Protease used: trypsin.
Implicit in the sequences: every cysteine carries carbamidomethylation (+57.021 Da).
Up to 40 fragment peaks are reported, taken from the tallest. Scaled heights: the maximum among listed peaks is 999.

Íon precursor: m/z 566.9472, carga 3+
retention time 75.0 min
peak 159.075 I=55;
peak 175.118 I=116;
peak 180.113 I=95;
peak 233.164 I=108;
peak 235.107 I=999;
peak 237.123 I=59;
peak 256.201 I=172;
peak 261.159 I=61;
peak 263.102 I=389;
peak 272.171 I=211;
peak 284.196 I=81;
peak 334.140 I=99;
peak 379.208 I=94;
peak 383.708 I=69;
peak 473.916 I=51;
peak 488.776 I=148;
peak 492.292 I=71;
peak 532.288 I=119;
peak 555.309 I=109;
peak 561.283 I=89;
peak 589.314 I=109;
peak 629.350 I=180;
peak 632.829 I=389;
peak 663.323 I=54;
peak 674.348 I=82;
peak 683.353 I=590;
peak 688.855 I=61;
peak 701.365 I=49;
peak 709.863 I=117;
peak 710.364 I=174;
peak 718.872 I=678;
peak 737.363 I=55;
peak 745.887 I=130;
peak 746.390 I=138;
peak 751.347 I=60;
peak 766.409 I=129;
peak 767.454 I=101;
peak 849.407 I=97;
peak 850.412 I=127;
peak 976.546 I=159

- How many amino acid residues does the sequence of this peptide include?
  15 residues in total.

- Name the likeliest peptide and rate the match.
  DFATSNSPLHHLGFR, 90%

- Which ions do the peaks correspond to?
  175.118 is y1; 235.107 is a2; 263.102 is b2; 334.140 is b3; 379.208 is y3; 383.708 is y6²⁺; 488.776 is y8²⁺; 492.292 is y4; 532.288 is y9²⁺; 589.314 is y10²⁺; 629.350 is y5; 632.829 is y11²⁺; 674.348 is y12-H2O²⁺; 683.353 is y12²⁺; 709.863 is y13-H2O²⁺; 710.364 is y13-NH3²⁺; 718.872 is y13²⁺; 766.409 is y6; 976.546 is y8

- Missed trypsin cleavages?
  No missed cleavages.

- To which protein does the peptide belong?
  Uncharacterized protein (C24_LOCUS7997, A0A5S9WZ03), residues 2949 to 2963 (not unique: other genes encoding it, 4).